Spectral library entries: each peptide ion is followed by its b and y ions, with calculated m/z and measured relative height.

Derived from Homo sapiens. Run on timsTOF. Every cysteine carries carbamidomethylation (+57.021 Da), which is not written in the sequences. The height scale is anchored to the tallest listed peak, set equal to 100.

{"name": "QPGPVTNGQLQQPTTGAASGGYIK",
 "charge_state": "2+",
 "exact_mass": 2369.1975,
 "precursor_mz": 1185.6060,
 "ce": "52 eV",
 "data": [[283.1401,65,"b3"],[479.2613,64,"b5"],[480.2816,42,"y4"],[537.3031,100,"y5"],[624.3351,64,"y6"],[695.3723,33,"y7"],[823.4308,85,"y9"],[924.4785,10,"y10"],[1122.5790,45,"y12"],[1250.6376,48,"y13"],[1676.8602,43,"y17"]]}

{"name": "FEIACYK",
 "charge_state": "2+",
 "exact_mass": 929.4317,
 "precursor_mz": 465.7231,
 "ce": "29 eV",
 "data": [[277.1183,27,"b2"],[310.1761,35,"y2"],[390.2024,15,"b3"],[470.2068,82,"y3"],[541.2439,72,"y4"],[654.3279,100,"y5"],[783.3705,74,"y6"]]}

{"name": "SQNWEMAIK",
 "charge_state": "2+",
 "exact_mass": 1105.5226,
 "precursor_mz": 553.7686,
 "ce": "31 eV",
 "data": [[260.1969,54,"y2"],[330.1408,54,"b3"],[462.2745,100,"y4"],[591.3171,42,"y5"],[645.2627,53,"b5"],[776.3032,47,"b6"],[777.3964,60,"y6"],[847.3403,21,"b7"],[891.4393,41,"y7"],[960.4244,47,"b8"]]}

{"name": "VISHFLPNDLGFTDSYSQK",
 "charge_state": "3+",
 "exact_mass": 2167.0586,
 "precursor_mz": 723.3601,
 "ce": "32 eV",
 "data": [[362.2034,37,"y3"],[414.6903,100,"y7^2"],[488.2245,25,"y8^2"],[512.2665,94,"b9^2"],[584.3191,61,"b5"],[612.2988,21,"y5"],[697.4032,37,"b6"],[721.3774,46,"b13^2"],[727.3257,43,"y6"],[736.3386,46,"y13^2"],[828.3734,46,"y7"],[947.4545,36,"b17^2"],[975.4418,40,"y8"],[978.4603,34,"y17^2"],[1023.5258,25,"b9"],[1032.4633,64,"y9"],[1145.5474,26,"y10"],[1193.6313,8,"b11"],[1260.5742,30,"y11"],[1441.7474,17,"b13"]]}

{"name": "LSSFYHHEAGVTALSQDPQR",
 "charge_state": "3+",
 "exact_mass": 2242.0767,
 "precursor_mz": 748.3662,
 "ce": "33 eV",
 "data": [[400.2303,100,"y3"],[422.2196,58,"y7^2"],[515.2573,55,"y4"],[536.7460,58,"b9^2"],[565.2567,58,"b10^2"],[614.7909,55,"b11^2"],[643.3158,40,"y5"],[665.3148,81,"b12^2"],[700.8333,55,"b13^2"],[730.3478,51,"y6"],[757.3754,63,"b14^2"],[800.8914,56,"b15^2"],[843.4319,9,"y7"],[872.4050,30,"b7"],[914.4690,49,"y8"],[922.4341,42,"b17^2"],[978.4716,71,"y17^2"],[1015.5167,47,"y9"],[1021.9875,19,"y18^2"],[1065.5035,68,"y19^2"],[1129.5061,28,"b10"],[1171.6066,37,"y11"]]}

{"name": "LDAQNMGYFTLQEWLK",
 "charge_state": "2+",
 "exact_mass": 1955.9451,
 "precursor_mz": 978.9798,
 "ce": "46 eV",
 "data": [[260.1969,62,"y2"],[428.2140,83,"b4"],[446.2762,100,"y3"],[542.2569,91,"b5"],[575.3188,43,"y4"],[673.2974,58,"b6"],[703.3774,72,"y5"],[816.4614,59,"y6"],[1064.5775,21,"y8"],[1227.6409,29,"y9"],[1284.6624,63,"y10"]]}

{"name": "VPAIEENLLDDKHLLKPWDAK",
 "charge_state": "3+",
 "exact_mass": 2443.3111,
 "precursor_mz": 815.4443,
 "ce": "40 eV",
 "data": [[268.1656,63,"b3"],[381.2496,50,"b4"],[510.2922,68,"b5"],[519.2562,63,"y4"],[554.3191,53,"y9^2"],[616.3090,47,"y5"],[618.3666,100,"y10^2"],[675.8801,79,"y11^2"],[744.4039,69,"y6"],[753.3777,37,"b7"],[789.9355,71,"y13^2"],[794.4225,43,"b14^2"],[850.9645,67,"b15^2"],[857.4880,34,"y7"],[903.4991,44,"y15^2"],[915.0120,51,"b16^2"],[968.0204,50,"y16^2"],[970.5720,16,"y8"],[1089.0837,24,"y18^2"],[1107.6310,27,"y9"],[1124.6023,89,"y19^2"],[1173.1287,59,"y20^2"],[1209.5997,37,"b11"]]}

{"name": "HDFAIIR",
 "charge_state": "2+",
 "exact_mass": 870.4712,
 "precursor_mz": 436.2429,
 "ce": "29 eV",
 "data": [[253.0931,34,"b2"],[288.2030,30,"y2"],[400.1616,76,"b3"],[401.2871,48,"y3"],[471.1987,58,"b4"],[472.3242,13,"y4"],[584.2827,47,"b5"],[619.3926,100,"y5"],[734.4196,98,"y6"]]}

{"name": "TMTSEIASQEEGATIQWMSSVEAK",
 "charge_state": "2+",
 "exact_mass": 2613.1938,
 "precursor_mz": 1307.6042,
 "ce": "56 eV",
 "data": [[334.1431,100,"b3"],[347.1925,54,"y3"],[533.2930,45,"y5"],[550.2177,68,"b5"],[620.3250,55,"y6"],[663.3018,9,"b6"],[734.3389,81,"b7"],[751.3655,47,"y7"],[937.4448,83,"y8"],[1065.5034,10,"y9"],[1078.4722,68,"b10"],[1178.5874,26,"y10"],[1279.6351,21,"y11"],[1407.6937,22,"y13"],[1536.7363,20,"y14"]]}

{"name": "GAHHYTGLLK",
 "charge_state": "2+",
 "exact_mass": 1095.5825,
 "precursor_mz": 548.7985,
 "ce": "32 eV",
 "data": [[260.1969,59,"y2"],[266.1248,68,"b3"],[403.1837,51,"b4"],[430.3024,77,"y4"],[531.3501,93,"y5"],[566.2470,48,"b5"],[667.2947,65,"b6"],[694.4134,7,"y6"],[724.3162,40,"b7"],[831.4723,100,"y7"],[837.4002,57,"b8"],[950.4843,7,"b9"],[968.5312,22,"y8"]]}

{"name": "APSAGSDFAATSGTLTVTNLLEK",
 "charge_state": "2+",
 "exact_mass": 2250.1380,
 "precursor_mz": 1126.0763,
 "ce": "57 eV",
 "data": [[389.2395,100,"y3"],[586.2467,28,"b7"],[616.3665,66,"y5"],[717.4141,54,"y6"],[733.3151,67,"b8"],[804.3522,51,"b9"],[816.4825,59,"y7"],[875.3893,20,"b10"],[917.5302,26,"y8"],[976.4371,48,"b11"],[1188.6835,8,"y11"],[1275.7155,53,"y12"],[1376.7632,32,"y13"],[1447.8003,42,"y14"]]}